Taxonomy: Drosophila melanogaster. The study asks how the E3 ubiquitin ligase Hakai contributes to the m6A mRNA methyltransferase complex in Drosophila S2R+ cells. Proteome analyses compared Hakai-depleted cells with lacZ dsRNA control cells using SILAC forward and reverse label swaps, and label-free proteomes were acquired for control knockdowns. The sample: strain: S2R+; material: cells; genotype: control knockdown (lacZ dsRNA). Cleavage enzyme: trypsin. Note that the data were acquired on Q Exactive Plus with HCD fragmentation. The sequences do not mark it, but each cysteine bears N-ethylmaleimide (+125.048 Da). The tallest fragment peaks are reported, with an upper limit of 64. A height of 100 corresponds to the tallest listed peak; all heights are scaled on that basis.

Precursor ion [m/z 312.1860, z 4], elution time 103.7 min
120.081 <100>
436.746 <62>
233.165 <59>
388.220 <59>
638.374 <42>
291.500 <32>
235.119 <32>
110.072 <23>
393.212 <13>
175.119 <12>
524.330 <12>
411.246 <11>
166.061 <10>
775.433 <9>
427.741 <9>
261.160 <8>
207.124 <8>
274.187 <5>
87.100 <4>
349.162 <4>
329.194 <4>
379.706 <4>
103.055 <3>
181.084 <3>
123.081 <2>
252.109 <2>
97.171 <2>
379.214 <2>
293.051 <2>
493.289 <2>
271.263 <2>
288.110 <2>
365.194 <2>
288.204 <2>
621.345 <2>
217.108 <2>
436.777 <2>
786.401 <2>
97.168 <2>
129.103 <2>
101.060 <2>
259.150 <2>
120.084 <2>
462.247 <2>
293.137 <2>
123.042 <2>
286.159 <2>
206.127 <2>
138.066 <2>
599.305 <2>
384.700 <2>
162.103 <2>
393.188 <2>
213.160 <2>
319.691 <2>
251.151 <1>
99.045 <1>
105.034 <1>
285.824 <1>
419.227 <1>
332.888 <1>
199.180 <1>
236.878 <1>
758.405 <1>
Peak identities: 110.072 -> Imm-H, 120.081 -> Imm-F, 175.119 -> y1, 206.127 -> y3++, 207.124 -> PH-CO internal, 233.165 -> a2, 235.119 -> PH internal, 251.151 -> IH internal, 252.109 -> HN internal, 259.150 -> y6+++, 261.160 -> b2, 274.187 -> y2, 291.500 -> y7+++, 319.691 -> y5++, 329.194 -> y8+++, 349.162 -> PHN internal, 365.194 -> HNI internal, 379.706 -> y6-NH3++, 388.220 -> y6++, 411.246 -> y3, 436.746 -> y7++, 462.247 -> LPHN internal, 493.289 -> y8++, 524.330 -> y4, 599.305 -> PHNIH internal, 621.345 -> y5-NH3, 638.374 -> y5, 758.405 -> y6-NH3, 775.433 -> y6
Match: LFLPHNIHVR
Probability: 99%
Elemental formula: C59H92N18O12
Calculated monoisotopic mass: 1244.7142 Da
Matched intensity: 84%
Cleavages seen: 8 of 9
Measured neutral mass: 1244.715 Da